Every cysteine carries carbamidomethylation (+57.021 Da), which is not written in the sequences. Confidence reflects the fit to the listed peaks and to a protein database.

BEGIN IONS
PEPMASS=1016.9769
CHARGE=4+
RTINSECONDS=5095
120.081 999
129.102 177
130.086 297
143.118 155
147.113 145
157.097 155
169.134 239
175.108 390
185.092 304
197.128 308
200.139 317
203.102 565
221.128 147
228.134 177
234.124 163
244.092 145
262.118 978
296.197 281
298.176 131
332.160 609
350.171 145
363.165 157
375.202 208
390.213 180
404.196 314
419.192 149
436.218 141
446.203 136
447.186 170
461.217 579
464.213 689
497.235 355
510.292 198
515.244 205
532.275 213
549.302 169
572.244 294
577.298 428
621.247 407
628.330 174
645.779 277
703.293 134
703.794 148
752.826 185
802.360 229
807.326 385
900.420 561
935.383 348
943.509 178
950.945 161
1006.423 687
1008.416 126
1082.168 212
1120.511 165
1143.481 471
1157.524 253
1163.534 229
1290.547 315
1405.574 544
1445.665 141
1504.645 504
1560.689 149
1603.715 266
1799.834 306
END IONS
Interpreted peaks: 147.113 (y1) | 404.196 (y3) | 461.217 (y4) | 621.247 (y5) | 807.326 (y6) | 935.383 (y7) | 1006.423 (y8) | 1143.481 (y9) | 572.244 (y9²⁺) | 1290.547 (y10) | 645.779 (y10²⁺) | 1405.574 (y11) | 703.293 (y11²⁺) | 1504.645 (y12) | 752.826 (y12²⁺) | 1603.715 (y13) | 802.360 (y13²⁺) | 1799.834 (y15) | 900.420 (y15²⁺) | 950.945 (y16²⁺) | 1082.168 (y28³⁺) | 1120.511 (y29³⁺) | 203.102 (b2) | 350.171 (b3) | 464.213 (b4) | 577.298 (b5) | 129.102 (y1-H2O) | 130.086 (y1-NH3) | 185.092 (b2-H2O) | 332.160 (b3-H2O) | 446.203 (b4-H2O) | 447.186 (b4-NH3) | 175.108 (a2) | 436.218 (a4) | 549.302 (a5) | 169.134 (internal PV-CO) | 197.128 (internal PV) | 200.139 (internal NI-CO) | 228.134 (internal NI) | 234.124 (internal FN-CO) | 244.092 (internal QD) | 262.118 (internal FN) | 296.197 (internal PVV) | 298.176 (internal TPV) | 363.165 (internal TFN) | 375.202 (internal FNI) | 510.292 (internal PVVVD) | 120.081 (imm F) | 703.794 (y11²⁺ isotope)
Plausible peptides: {"TTFNIQDGPDFQDRVVNSETPVVVDFHAQWCGPCK isolated at M+1": "moderate, 80%"}
Observed mass: 4063.878 Da (M+1 peak)

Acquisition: Organism of origin: Homo sapiens. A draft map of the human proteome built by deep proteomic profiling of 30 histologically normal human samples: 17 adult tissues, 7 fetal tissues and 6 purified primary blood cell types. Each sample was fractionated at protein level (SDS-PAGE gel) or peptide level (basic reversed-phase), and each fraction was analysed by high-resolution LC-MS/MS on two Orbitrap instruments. Recorded for this sample: clinical group: histologically normal; time: fetal; material: liver; extract: basic reversed-phase peptide fractionation; method: basic reversed-phase fractionation, LTQ Orbitrap Elite; fraction: 31. Method used for fragmentation: HCD.